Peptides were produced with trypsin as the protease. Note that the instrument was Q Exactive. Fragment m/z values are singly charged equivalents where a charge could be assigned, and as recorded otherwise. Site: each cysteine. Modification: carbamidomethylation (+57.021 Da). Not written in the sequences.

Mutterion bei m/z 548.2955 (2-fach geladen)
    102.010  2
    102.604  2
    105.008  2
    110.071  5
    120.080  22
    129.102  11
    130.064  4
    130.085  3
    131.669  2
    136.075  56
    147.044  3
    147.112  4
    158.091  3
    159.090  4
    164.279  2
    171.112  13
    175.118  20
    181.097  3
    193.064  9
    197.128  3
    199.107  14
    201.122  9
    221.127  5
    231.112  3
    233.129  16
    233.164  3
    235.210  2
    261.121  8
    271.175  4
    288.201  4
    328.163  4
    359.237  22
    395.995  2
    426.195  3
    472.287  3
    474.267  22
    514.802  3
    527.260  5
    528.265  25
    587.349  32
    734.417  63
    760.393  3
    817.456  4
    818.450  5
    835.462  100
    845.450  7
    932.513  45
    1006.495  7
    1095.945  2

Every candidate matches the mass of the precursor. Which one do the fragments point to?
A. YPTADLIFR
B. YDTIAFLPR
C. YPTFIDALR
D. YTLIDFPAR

C fits best. Matched ions (b and y): 5 for A, 2 for B, 9 for C and 2 for D.

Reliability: 99%
Peak labels: {"120.080": "imm F", "136.075": "imm Y", "158.091": "y1-NH3", "171.112": "internal-PT-CO", "175.118": "y1", "181.097": "internal-PT-H2O", "199.107": "internal-PT", "233.129": "a2", "261.121": "b2", "271.175": "y2-NH3", "288.201": "y2", "359.237": "y3", "474.267": "y4", "587.349": "y5", "734.417": "y6", "817.456": "y7-H2O", "835.462": "y7", "932.513": "y8"}